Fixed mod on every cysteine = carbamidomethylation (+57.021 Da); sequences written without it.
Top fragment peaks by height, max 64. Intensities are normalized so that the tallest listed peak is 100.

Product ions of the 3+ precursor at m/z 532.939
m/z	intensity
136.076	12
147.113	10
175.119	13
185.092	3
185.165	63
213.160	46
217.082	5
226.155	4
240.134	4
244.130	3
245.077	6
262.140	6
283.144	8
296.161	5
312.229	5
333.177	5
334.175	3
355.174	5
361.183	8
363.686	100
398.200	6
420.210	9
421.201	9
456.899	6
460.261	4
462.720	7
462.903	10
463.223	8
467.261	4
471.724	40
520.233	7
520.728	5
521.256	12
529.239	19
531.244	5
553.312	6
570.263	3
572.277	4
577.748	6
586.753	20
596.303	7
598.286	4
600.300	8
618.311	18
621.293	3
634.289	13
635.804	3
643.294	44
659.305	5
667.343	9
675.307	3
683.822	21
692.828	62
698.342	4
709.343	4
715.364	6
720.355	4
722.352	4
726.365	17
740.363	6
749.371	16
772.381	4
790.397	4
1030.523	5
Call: VLVLDDTN(deam)HERER 0.99
Calculated mass: 1595.7903 Da
Protein match: 2',3'-cyclic-nucleotide 3'-phosphodiesterase (Cnp, P16330)
Protein's organism: Mus musculus
Observed mass: 1595.795 Da
Peak labels: y_1 at 175.119; y_3 at 460.261; y_5 at 726.365; y_5^2 at 363.686; y_6^2 at 421.201; y_7^2 at 471.724; y_8^2 at 529.239; y_9^2 at 586.753; y_10^2 at 643.294; y_11^2 at 692.828; y_12^2 at 749.371; b_2 at 213.160; b_3 at 312.229; y_4-NH3 at 572.277; y_5-NH3 at 709.343; y_5-NH3^2 at 355.174; y_7-H2O^2 at 462.720; y_8-H2O^2 at 520.233; y_8-NH3^2 at 520.728; y_9-H2O^2 at 577.748; y_10-H2O^2 at 634.289; y_11-H2O^2 at 683.822; y_12-H2O^2 at 740.363; a_2 at 185.165; DT internal at 217.082; y_7-H2O^2 13C at 463.223

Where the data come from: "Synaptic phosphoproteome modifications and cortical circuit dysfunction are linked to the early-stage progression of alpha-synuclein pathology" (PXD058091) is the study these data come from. Sample from Mus musculus. Sample conditions: strain: C57; material: sensorimotor cortex homogenate; treatment: alpha-synuclein preformed fibrils; time: 3 months post-injection; extract: phosphopeptide enrichment (PolyMAC). The enzyme used for digestion was trypsin. The peptide ions were fragmented by HCD; the mass spectrometer was Orbitrap Fusion Lumos.